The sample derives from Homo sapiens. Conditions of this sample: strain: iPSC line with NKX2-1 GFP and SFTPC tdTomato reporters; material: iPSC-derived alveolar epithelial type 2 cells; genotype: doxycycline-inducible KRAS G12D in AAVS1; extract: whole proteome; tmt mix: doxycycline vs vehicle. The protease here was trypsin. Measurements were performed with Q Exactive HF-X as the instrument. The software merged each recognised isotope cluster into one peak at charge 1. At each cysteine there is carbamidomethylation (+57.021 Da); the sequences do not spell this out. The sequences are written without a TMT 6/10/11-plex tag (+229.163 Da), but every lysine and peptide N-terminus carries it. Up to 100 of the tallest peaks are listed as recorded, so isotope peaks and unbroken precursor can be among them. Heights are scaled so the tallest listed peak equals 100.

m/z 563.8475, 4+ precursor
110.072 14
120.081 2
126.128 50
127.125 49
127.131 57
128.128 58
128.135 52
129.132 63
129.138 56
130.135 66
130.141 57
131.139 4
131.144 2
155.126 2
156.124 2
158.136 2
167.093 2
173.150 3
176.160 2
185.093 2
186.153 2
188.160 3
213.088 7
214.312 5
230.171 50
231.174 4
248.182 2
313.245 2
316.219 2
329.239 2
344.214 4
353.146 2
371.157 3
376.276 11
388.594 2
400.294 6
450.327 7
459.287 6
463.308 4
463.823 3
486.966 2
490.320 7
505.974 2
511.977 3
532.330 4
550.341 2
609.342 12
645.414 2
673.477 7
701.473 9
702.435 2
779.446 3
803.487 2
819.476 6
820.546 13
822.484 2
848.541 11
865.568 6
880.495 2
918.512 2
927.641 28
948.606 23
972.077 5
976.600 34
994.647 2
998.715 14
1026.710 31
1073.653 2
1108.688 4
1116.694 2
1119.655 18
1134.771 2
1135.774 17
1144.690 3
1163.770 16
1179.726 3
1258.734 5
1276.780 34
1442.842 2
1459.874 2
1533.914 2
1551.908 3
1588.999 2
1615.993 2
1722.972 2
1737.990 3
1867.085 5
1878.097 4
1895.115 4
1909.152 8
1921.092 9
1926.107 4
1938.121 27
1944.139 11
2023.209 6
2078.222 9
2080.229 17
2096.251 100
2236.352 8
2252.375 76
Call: NKFQPANKFNK [0.99]
Chemical formula: C93[13C]16H174N22[15N]4O24; Matched intensity: 63%; Bonds covered: 10 of 10; From protein: Pumilio homolog 3 (PUM3, Q15397); Protein positions: 80-90; Neutral mass: 2251.361 Da
Peak annotations: 120.08 is immonium F, 126.13 is reporter, 127.13 is reporter, 127.13 is reporter, 128.13 is reporter, 128.14 is reporter, 129.13 is reporter, 129.14 is reporter, 130.14 is reporter, 130.14 is reporter, 131.14 is reporter, 131.14 is reporter, 230.17 is tag ion, 231.17 is tag ion 13C, 316.22 is a1, 344.21 is b1, 376.28 is y1, 490.32 is y2, 673.48 is a2, 701.47 is b2, 820.55 is a3, 848.54 is b3, 948.61 is a4, 976.60 is b4, 994.65 is y4, 1073.65 is b5, 1108.69 is y5, 1116.69 is a6, 1144.69 is b6, 1179.73 is y6, 1258.73 is b7, 1276.78 is y7, 1551.91 is y9, 1615.99 is b8, 1909.15 is y10, 2252.38 is precursor